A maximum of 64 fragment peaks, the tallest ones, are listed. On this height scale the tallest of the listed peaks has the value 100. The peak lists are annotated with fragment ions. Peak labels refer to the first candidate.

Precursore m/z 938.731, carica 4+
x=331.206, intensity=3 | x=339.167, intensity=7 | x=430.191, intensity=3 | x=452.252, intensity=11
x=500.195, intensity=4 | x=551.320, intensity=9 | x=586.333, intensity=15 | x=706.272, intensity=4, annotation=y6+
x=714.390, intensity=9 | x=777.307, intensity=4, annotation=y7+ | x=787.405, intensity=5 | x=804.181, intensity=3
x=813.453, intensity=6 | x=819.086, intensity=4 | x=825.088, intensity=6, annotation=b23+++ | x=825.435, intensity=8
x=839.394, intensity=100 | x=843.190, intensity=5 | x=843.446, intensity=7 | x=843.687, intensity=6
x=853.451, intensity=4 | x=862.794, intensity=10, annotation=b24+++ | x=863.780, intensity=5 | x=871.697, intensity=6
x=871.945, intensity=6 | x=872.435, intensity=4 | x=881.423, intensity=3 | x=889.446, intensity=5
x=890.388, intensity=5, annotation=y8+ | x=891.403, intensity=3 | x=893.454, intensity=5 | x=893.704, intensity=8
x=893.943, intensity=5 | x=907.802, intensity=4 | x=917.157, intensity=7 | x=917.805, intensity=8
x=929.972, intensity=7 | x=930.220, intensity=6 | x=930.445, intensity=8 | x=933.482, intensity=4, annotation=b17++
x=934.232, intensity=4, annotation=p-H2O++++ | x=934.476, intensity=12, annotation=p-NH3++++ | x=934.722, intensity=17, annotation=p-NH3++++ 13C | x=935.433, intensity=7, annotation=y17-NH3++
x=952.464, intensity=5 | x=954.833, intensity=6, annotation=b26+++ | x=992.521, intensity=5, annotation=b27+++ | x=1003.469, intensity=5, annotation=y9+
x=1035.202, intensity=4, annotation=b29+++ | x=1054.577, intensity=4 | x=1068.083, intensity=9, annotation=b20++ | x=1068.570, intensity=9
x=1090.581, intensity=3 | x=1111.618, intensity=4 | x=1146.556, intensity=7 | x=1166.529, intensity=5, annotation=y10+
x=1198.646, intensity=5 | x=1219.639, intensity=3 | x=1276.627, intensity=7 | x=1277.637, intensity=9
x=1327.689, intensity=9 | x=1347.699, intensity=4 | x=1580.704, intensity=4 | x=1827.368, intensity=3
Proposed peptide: LLGSDRVVVLESRPTENPTAHSNLYILAGHENSY [tentative, 60%] or something unlisted [tentative, 40%]
Precursor neutral mass: 3750.895 Da

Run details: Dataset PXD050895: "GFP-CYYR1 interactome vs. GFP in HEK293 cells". Taxon: Homo sapiens. The sample: strain: HEK293; material: cell lysate; extract: GFP-Trap affinity pull-down. Protease used: trypsin. Spectra were recorded on Q Exactive HF-X using HCD fragmentation.